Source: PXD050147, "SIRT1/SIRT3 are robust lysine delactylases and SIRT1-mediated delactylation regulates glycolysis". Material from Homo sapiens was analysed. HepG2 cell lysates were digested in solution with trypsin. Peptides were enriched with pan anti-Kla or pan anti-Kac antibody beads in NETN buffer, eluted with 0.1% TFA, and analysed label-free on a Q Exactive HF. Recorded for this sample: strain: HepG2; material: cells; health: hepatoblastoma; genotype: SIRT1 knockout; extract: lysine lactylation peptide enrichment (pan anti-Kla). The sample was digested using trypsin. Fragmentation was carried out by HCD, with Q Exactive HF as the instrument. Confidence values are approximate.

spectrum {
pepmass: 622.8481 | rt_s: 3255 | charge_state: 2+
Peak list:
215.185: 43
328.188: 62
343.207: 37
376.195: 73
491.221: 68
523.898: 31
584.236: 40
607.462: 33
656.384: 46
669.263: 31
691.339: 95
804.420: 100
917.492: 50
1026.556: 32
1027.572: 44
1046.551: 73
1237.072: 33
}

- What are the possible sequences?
  1) VVELLK[Lactyl]DGSGR: 0.90

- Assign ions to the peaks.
  y7 804.420 | y6 691.339 | y9 1046.551 | y4 376.195 | y5 491.221 | b3 328.188

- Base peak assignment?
  Peak at m/z 804.420, assigned y7: the last 7 residues (LKDGSGR), charge 1+.